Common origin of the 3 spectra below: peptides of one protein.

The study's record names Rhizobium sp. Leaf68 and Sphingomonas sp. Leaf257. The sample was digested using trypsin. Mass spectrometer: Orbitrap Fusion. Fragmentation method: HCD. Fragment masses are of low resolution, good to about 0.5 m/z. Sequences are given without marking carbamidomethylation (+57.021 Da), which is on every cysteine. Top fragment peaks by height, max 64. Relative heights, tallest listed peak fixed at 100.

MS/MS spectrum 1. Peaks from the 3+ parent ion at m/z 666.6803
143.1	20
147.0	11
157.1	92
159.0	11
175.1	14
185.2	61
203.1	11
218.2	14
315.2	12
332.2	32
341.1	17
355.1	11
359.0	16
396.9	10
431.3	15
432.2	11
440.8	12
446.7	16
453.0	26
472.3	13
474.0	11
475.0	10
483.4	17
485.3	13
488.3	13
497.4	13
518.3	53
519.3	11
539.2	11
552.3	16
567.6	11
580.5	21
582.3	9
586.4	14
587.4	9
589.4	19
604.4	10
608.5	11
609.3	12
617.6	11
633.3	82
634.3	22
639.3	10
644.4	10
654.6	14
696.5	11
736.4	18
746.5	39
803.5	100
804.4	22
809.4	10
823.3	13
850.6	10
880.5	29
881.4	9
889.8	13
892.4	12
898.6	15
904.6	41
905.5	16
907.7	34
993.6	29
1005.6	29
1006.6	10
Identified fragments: 803.5 -> y8, 157.1 -> a2, 633.3 -> y6, 185.2 -> b2, 518.3 -> y5, 904.6 -> y9, 746.5 -> y7, 907.7 -> y19 2+, 332.2 -> y3, 993.6 -> b11, 1005.6 -> y10, 880.5 -> b10, 453.0 -> y9 2+, 634.3 -> y6 iso1, 804.4 -> y8 iso1, 736.4 -> b8, 905.5 -> y9 iso1, 431.3 -> y4, 218.2 -> y2, 472.3 -> a6, 497.4 -> b11 2+, 609.3 -> a7, 440.8 -> b10 2+, 315.2 -> y3-NH3, 519.3 -> y5 iso1, 147.0 -> y1, 850.6 -> y18 2+, 1006.6 -> y10 iso1, 881.4 -> b10 iso1
Top hit: ALNSGGHVSGITTGLDSVNAK (confident, 99%)

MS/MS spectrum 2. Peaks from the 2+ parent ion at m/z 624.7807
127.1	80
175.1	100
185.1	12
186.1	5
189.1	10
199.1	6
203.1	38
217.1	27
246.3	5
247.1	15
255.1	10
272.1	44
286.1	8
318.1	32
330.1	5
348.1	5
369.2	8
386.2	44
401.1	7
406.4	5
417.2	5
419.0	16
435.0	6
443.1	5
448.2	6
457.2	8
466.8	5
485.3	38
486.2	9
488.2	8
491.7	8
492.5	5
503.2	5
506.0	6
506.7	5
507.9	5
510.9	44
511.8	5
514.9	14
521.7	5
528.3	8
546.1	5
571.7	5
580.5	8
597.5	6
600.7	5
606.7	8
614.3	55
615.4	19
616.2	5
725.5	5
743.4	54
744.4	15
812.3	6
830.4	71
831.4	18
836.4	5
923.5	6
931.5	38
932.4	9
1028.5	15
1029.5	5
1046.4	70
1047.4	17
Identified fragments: 175.1 -> a2 or y1, 830.4 -> y7, 1046.4 -> y9, 614.3 -> y5, 743.4 -> y6, 386.2 -> y3, 272.1 -> y2, 485.3 -> y4, 203.1 -> b2, 931.5 -> y8, 318.1 -> b3, 615.4 -> y5 iso1, 831.4 -> y7 iso1, 1047.4 -> y9 iso1, 419.0 -> b4, 1028.5 -> y9-H2O, 744.4 -> y6 iso1, 514.9 -> y9-H2O 2+, 185.1 -> b2-H2O, 255.1 -> y2-NH3, 486.2 -> y4 iso1, 932.4 -> y8 iso1, 580.5 -> y10-H2O 2+, 488.2 -> b5-H2O, 369.2 -> y3-NH3, 401.1 -> b4-H2O, 812.3 -> y7-H2O
Top hit: AMDTSEEVNPR (confident, 99%)

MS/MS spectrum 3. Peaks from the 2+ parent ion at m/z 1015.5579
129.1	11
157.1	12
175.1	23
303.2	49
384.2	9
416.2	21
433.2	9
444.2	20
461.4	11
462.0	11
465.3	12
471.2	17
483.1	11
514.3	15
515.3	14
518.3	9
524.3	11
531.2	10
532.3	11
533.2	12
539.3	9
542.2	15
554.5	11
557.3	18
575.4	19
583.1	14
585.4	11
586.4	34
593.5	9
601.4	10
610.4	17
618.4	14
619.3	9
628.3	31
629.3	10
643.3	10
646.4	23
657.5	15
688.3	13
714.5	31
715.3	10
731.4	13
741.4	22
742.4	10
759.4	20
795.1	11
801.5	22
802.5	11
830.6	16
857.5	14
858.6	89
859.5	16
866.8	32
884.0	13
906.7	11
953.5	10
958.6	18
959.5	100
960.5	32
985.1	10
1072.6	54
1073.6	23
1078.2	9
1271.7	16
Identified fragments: 959.5 -> y11, 858.6 -> y10, 1072.6 -> y12, 303.2 -> y3, 586.4 -> y6, 866.8 -> y18 2+, 960.5 -> y11 iso1, 628.3 -> b7-H2O, 714.5 -> y8, 1073.6 -> y12 iso1, 175.1 -> y1, 646.4 -> b7, 741.4 -> b8-H2O, 801.5 -> y9, 416.2 -> y4, 759.4 -> b8, 958.6 -> b10, 1271.7 -> y14, 859.5 -> y10 iso1, 830.6 -> b9, 657.5 -> y7, 618.4 -> a7, 731.4 -> a8, 157.1 -> y1-H2O or a2, 465.3 -> b6-H2O, 483.1 -> b6, 715.3 -> y8 iso1, 742.4 -> b8-H2O iso1, 629.3 -> b7-H2O iso1
Top hit: ALGGPSYLAQLTGSGAGLIGAR (confident, 99%)

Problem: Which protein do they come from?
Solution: Replicative DNA helicase (N4G62_08330, A0ABU5LQ15, Sphingomonas sanguinis).

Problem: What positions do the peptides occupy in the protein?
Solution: ALGGPSYLAQLTGSGAGLIGAR (90-111), AMDTSEEVNPR (137-147), ALNSGGHVSGITTGLDSVNAK (187-207).

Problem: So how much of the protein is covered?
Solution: 11%, that is 54 of 497 residues.